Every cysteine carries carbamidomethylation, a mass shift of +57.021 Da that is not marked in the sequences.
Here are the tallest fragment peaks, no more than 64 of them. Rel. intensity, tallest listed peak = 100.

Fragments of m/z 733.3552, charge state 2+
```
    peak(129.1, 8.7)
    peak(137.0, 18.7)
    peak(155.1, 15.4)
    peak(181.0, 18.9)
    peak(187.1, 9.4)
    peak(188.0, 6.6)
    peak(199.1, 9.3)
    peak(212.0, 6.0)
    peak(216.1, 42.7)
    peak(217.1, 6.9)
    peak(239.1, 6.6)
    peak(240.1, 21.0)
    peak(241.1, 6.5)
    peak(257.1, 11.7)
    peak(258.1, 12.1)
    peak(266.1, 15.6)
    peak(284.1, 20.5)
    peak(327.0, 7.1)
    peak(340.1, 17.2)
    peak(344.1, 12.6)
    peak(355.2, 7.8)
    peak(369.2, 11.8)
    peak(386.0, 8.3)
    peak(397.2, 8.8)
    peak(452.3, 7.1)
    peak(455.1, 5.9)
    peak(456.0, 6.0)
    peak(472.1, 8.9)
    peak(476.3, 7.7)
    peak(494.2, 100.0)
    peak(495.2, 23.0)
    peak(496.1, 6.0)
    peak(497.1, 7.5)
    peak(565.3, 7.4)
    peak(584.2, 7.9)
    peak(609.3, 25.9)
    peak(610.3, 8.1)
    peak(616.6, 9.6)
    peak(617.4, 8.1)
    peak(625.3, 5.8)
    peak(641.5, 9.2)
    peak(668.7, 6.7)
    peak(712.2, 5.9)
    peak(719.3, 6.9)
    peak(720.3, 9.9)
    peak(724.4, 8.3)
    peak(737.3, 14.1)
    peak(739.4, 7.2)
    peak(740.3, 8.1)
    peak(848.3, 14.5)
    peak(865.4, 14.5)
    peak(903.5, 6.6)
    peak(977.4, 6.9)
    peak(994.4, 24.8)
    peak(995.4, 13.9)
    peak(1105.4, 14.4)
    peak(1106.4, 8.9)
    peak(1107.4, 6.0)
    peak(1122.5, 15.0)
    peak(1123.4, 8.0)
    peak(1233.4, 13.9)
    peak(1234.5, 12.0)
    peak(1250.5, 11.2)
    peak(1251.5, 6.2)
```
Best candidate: SQQQEQQDPLEK(+8.01), almost certain, 99%
Modifications: a heavy SILAC label on K12
Molecular formula: C53[13C]6H96N16[15N]2O25
Theoretical neutral mass: 1464.6936 Da
Precursor mass error: +1.5 ppm
Share of listed intensity explained: 63%
Protein match: Cytoplasmic polyadenylation element-binding protein 4 (CPEB4, Q17RY0)
Taxon: Homo sapiens
Observed mass: 1464.696 Da
Order not shown by the fragments: S1-Q2
Peak identities:
y1-H2O+: 137.0
y1+: 155.1
b2-NH3+: 199.1
b2+: 216.1
y2-H2O+: 266.1
y2+: 284.1
b3-NH3+: 327.0
b3+: 344.1
y6++: 369.2
y3+: 397.2
b4-NH3+: 455.1
b4+: 472.1
y4-H2O+: 476.3
y4+: 494.2
y4+ M+1: 495.2
b5-NH3+: 584.2
y5+: 609.3
y5+ M+1: 610.3
b6-NH3+: 712.2
y6-H2O+: 719.3
y6-NH3+: 720.3
parent-H2O++: 724.4
y6+: 737.3
y7-NH3+: 848.3
y7+: 865.4
y8-NH3+: 977.4
y8+: 994.4
y8+ M+1: 995.4
y9+: 1122.5
y9+ M+1: 1123.4
y10+: 1250.5
y10+ M+1: 1251.5

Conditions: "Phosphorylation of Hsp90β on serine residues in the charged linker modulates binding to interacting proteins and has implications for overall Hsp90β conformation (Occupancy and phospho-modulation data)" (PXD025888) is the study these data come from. Source species: Homo sapiens. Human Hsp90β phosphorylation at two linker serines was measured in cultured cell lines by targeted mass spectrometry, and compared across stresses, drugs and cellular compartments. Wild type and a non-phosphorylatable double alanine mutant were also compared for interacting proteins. MS instrument: Orbitrap Fusion. Fragments were measured at unit resolution, so match them within 0.5 m/z.